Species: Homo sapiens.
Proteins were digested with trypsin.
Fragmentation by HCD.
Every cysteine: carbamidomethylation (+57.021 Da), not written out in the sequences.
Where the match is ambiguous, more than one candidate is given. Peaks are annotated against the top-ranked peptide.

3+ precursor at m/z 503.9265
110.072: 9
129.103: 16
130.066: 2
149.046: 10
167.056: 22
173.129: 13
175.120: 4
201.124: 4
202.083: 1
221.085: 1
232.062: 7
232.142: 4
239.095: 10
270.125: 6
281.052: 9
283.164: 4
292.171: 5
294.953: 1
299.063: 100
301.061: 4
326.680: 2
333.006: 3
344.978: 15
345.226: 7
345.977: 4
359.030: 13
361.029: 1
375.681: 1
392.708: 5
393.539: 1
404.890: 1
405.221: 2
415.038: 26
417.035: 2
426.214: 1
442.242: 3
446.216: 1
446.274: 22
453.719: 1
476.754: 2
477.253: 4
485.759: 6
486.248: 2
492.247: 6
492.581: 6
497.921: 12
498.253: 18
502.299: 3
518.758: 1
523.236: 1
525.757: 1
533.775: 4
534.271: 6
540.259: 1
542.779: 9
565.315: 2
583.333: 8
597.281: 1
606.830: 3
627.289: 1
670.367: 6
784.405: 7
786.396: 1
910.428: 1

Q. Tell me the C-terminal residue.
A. That is arginine (R).

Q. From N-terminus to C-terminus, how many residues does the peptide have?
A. Its length is 13 residues.

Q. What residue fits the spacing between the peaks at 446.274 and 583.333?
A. gap=137.059; residue=histidine (H); residue mass=137.059

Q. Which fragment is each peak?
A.
m/z 175.120: y1
m/z 232.142: y2
m/z 345.226: y3
m/z 446.274: y4
m/z 583.333: y5
m/z 292.171: y5²⁺
m/z 670.367: y6
m/z 784.405: y7
m/z 392.708: y7²⁺
m/z 442.242: y8²⁺
m/z 485.759: y9²⁺
m/z 542.779: y10²⁺
m/z 606.830: y11²⁺
m/z 404.890: y11³⁺
m/z 426.214: b3
m/z 540.259: b4
m/z 627.289: b5
m/z 283.164: y5-H2O²⁺
m/z 326.680: y6-H2O²⁺
m/z 476.754: y9-H2O²⁺
m/z 533.775: y10-H2O²⁺
m/z 534.271: y10-NH3²⁺
m/z 523.236: b4-NH3
m/z 270.125: a2
m/z 497.921: prec-H2O³⁺
m/z 498.253: prec-NH3³⁺
m/z 110.072: imm(H)
m/z 405.221: y11³⁺+i

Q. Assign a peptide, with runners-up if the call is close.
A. [-17.0265]-QWKNSVNSHTIGR (confidence 99%)